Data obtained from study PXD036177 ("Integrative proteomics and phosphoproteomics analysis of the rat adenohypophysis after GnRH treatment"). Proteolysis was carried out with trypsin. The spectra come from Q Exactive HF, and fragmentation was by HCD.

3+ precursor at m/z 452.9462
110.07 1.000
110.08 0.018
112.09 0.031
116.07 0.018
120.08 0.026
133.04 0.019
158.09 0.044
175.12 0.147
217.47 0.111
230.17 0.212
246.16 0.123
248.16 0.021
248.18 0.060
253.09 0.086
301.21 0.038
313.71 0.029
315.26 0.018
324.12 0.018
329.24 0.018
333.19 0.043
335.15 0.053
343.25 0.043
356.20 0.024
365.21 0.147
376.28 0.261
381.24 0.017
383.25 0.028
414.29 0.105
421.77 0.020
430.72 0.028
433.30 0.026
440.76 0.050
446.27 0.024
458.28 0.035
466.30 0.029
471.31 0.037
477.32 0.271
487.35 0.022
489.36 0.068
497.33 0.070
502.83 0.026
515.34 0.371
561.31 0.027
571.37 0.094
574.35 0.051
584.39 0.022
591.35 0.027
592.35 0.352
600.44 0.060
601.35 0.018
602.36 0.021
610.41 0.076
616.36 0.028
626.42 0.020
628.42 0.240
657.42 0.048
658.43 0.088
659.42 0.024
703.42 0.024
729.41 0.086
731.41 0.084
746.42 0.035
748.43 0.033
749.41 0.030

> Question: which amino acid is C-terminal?
Lysine, symbol K.

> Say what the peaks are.
110.07 = H immonium, 515.34 = b3, 592.35 = y3, 477.32 = y2, 376.28 = y1, 628.42 = b4, 230.17 = intact tag, 365.21 = y4 2+, 414.29 = b2, 253.09 = int. HD, 729.41 = y4, 610.41 = b4-H2O, 497.33 = b3-H2O, 574.35 = y3-H2O, 440.76 = b6 2+, 301.21 = b1, 383.25 = b5 2+, 356.20 = y4-H2O 2+, 487.35 = a3

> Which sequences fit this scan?
(tmt)-ALTIHDTK(tmt)
Est. probability: 99%

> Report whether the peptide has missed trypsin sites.
Missed sites: 0.